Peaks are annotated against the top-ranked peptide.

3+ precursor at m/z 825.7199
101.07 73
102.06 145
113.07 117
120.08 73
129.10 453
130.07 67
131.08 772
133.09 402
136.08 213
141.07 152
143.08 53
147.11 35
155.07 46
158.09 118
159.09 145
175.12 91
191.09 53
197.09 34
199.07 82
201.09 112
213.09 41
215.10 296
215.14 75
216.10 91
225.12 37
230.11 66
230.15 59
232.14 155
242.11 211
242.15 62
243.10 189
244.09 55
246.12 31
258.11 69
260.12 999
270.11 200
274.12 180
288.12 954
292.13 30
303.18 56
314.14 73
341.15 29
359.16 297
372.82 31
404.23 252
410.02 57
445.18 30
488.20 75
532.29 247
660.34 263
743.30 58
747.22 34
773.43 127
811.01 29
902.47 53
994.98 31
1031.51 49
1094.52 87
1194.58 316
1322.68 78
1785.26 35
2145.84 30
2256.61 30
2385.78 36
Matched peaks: y1 +R at 175.12, y2 +G at 232.14, y3 +A at 303.18, y4 +T at 404.23, y5 +Q at 532.29, y6 +Q at 660.34, y7 +L at 773.43, y8 +E at 902.47, y9 +E at 1031.51, y10 +Y at 1194.58, y11 +K at 1322.68, y18++ at 1094.52, b2 +[+57.0215]-TE at 288.12, b3 +A at 359.16, b4 +E at 488.20, y1-NH3 at 158.09, b2-H2O at 270.11, b3-H2O at 341.15, b6-H2O at 743.30, a1 at 131.08, a2 at 260.12, int EA at 201.09, int QT at 230.11, int TK at 230.15, int LQ at 242.15, int SW-CO at 246.12, int SW at 274.12, int YQ at 292.13, imm Q at 101.07, imm E at 102.06, imm Y at 136.08, imm W at 159.09
Sequence: [+57.0215]-TEAESWYQTKYEELQQTAGR, probability 60%; alternatively TE[+57.0215]AESWYQTKYEELQQTAGR, probability 15%
The fragments leave the site open.
Measured neutral mass: 2474.138 Da

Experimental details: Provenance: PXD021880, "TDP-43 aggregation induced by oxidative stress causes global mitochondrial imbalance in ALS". In terms of species, the sample is from Mus musculus. Tryptic digests of cells analysed on EASY-nLC 1000 coupled to Q Exactive HF, positive nanoESI, data-dependent top-20 HCD, MS1 120000 resolution, m/z 300-1800; searched with MaxQuant/Andromeda. Digest: trypsin. What were the spectra measured on? Q Exactive HF. Fragments with a clear isotope pattern were recalculated as singly charged ions.